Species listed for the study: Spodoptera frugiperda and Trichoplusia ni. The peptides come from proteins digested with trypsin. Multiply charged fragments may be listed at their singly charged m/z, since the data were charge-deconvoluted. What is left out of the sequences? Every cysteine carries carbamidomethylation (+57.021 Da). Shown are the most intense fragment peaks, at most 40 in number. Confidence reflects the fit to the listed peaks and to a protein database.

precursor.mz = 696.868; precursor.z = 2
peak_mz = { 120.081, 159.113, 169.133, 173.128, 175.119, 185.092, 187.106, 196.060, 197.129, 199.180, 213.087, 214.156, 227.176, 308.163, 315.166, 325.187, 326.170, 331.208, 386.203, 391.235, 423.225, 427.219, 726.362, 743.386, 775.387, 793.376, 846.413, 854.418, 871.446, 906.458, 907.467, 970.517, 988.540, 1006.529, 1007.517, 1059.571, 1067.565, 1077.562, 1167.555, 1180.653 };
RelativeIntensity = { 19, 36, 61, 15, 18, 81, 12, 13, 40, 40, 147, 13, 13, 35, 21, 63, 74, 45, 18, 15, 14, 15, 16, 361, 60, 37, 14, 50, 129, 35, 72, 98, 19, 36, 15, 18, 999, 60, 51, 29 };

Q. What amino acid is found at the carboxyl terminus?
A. Arginine (R)

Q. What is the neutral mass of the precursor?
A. 1391.721 Da, where the mass equals 2 times (m/z − 1.00728).

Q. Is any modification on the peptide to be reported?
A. No reportable modification.

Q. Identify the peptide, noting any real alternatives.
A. DPLPVQPWEGVR (0.99)

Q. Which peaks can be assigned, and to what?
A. [(175.119, "y1"), (331.208, "y3"), (743.386, "y6"), (871.446, "y7"), (970.517, "y8"), (1067.565, "y9"), (1180.653, "y10"), (213.087, "b2"), (326.170, "b3"), (423.225, "b4"), (726.362, "y6-NH3"), (854.418, "y7-NH3"), (427.219, "y7-H2O++"), (308.163, "b3-H2O"), (185.092, "a2"), (169.133, "int(PV-CO)"), (197.129, "int(PV)"), (325.187, "int(PVQ)")]

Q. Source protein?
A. Carboxylic ester hydrolase (LOC113495333, A0A7E5VNR7, Trichoplusia ni), residues 74 to 85.

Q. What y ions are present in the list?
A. y1, y3, y6, y7, y8, y9 and y10.